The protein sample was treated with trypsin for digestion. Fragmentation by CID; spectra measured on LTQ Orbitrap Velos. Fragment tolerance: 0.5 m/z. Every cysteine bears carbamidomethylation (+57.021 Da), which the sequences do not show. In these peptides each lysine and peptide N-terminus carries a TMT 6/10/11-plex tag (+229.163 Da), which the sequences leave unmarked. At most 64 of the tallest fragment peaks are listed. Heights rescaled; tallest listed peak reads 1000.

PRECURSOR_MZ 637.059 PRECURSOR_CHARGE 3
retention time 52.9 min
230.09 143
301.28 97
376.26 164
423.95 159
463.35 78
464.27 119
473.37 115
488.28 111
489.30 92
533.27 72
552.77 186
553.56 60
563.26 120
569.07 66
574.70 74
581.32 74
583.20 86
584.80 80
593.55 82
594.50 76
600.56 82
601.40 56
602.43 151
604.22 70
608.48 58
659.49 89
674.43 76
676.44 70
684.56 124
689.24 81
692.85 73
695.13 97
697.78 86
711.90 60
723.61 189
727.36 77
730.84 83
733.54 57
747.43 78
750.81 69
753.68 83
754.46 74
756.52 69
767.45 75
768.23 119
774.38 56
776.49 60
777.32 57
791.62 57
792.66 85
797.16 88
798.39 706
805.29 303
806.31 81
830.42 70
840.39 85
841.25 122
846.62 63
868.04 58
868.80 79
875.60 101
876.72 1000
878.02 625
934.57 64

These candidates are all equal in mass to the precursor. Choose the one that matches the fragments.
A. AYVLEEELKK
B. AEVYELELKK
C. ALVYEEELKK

A
Series b and y, matched ions: 14 for A, 10 for B and 11 for C.

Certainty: high, 99%
Annotation: 805.29 (y9^2+ or b5), 723.61 (y8^2+), 552.77 (y5^2+), 376.26 (y1), 423.95 (y3^2+), 563.26 (b3), 464.27 (b2), 488.28 (y4^2+), 301.28 (b1), 767.45 (b9^2+), 676.44 (b4), 934.57 (b6), 846.62 (y3), 733.54 (y2)